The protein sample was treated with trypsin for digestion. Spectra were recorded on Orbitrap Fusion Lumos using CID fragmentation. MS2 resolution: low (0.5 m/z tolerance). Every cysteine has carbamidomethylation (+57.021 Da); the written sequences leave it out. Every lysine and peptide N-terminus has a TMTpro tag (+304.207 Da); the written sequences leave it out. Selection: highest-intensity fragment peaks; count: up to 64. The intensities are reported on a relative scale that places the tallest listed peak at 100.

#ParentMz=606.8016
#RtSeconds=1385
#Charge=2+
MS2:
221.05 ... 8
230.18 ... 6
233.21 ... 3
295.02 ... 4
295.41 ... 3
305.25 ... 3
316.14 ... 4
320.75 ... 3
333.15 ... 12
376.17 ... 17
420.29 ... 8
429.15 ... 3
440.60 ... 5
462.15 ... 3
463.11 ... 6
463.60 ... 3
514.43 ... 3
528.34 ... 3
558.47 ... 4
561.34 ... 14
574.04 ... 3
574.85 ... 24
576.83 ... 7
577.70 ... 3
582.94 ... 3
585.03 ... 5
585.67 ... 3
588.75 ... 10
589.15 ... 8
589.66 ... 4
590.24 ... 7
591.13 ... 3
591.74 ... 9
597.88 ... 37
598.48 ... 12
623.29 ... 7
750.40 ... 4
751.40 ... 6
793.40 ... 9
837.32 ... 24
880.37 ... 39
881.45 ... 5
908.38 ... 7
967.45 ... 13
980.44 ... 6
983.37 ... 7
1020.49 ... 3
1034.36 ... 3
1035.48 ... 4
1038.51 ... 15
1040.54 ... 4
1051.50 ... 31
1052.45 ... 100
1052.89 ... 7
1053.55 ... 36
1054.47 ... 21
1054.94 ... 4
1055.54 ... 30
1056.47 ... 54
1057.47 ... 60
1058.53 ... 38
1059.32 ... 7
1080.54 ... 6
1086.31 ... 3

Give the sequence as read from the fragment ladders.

At charge 2+, a precursor m/z of 606.8016 gives a neutral mass of 1211.589 Da.

y series read C-terminus first; origin at water plus a proton (19.018):
y(n) 333.15: +314.13 = a gap (could be Q + W, in either order)
y(n) 462.15: +129.00 = E
y(n) 750.40: +288.25 = a gap (could be C(+57.02) + Q, in either order)
y(n) 837.32: +86.92 = S
Remainder from the last y ion to MH+: 375.28 = A with the terminal +304.21

b series, read from the N-terminus, starting from a proton (1.007):
b1 376.17: +375.16 = A with the terminal +304.21
b3 623.29: +247.12 = a gap (could be C(+57.02) + S, in either order)
b4 751.40: +128.11 = Q
b5 880.37: +128.97 = E
b6 967.45: +87.08 = S
b7 1038.51: +71.06 = A
From the last b ion up to MH+ less water: 156.08 = R

Across the two ladders, b 623.29 to the complement of y 750.40: 160.09 = C(+57.02)

matched_peptide = ASCQESAR; calculated_mass = 1211.589 Da.

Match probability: 99%
What each peak is: 316.14 (y3-NH3); 333.15 (y3); 376.17 (b1); 462.15 (y4); 597.88 (precursor-H2O^2); 623.29 (b3); 750.40 (y6); 751.40 (b4); 837.32 (y7); 880.37 (b5); 881.45 (b5 13C); 967.45 (b6); 1020.49 (b7-H2O); 1038.51 (b7)